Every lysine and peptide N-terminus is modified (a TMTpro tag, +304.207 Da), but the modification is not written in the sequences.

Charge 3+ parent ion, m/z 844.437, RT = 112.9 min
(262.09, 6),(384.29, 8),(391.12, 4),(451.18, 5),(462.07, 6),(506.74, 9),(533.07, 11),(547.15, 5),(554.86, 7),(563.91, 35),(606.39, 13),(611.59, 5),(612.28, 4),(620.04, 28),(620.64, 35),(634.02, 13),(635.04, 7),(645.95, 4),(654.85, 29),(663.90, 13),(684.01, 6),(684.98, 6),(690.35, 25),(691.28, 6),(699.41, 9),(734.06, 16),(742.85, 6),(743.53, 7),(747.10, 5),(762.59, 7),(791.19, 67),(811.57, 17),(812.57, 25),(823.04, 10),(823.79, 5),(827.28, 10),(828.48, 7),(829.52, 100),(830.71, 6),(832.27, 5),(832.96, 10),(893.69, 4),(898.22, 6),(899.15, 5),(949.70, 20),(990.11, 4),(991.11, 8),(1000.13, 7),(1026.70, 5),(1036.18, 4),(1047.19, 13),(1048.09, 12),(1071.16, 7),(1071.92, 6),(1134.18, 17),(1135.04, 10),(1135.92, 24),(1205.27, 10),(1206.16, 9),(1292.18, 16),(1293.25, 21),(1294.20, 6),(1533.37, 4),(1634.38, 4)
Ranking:
* LEHTINNLSASGENLTAAESR (very strong)
Chemical formula: C99[13C]7H176N30[15N]2O39; Theoretical neutral mass: 2530.2948 Da; Residues whose order the peaks leave open: L1-E2, T4-I5, E13-N14, S20-R21
Explained peaks:
(262.09, 6) [?],(384.29, 8) [?],(391.12, 4) [y3],(451.18, 5) [?],(462.07, 6) [y4],(506.74, 9) [b6++],(533.07, 11) [y5],(547.15, 5) [b2],(554.86, 7) [?],(563.91, 35) [b7++],(606.39, 13) [?],(611.59, 5) [?],(612.28, 4) [?],(620.04, 28) [?],(620.64, 35) [b8++],(634.02, 13) [y6],(635.04, 7) [?],(645.95, 4) [?],(654.85, 29) [?],(663.90, 13) [b9++],(684.01, 6) [b3],(684.98, 6) [?],(690.35, 25) [b10-H2O++],(691.28, 6) [?],(699.41, 9) [b10++],(734.06, 16) [b11-H2O++ or b11-NH3++],(742.85, 6) [b11++],(743.53, 7) [?],(747.10, 5) [y7],(762.59, 7) [?],(791.19, 67) [?],(811.57, 17) [?],(812.57, 25) [?],(823.04, 10) [?],(823.79, 5) [?],(827.28, 10) [b13-NH3++ or b13-H2O++],(828.48, 7) [?],(829.52, 100) [?],(830.71, 6) [?],(832.27, 5) [?],(832.96, 10) [?],(893.69, 4) [?],(898.22, 6) [b5],(899.15, 5) [?],(949.70, 20) [b15++],(990.11, 4) [y9],(991.11, 8) [?],(1000.13, 7) [?],(1026.70, 5) [?],(1036.18, 4) [?],(1047.19, 13) [y10],(1048.09, 12) [?],(1071.16, 7) [?],(1071.92, 6) [?],(1134.18, 17) [y11],(1135.04, 10) [y11 M+1],(1135.92, 24) [b19++],(1205.27, 10) [y12],(1206.16, 9) [y12 M+1],(1292.18, 16) [y13],(1293.25, 21) [?],(1294.20, 6) [?],(1533.37, 4) [?],(1634.38, 4) [?]

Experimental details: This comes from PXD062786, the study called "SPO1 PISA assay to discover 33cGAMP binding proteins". Sampled organism(s): Bacillus phage SPO1. The sample was digested using trypsin. Instrument and fragmentation method: Orbitrap Eclipse, CID. Fragment tolerance: 0.5 m/z.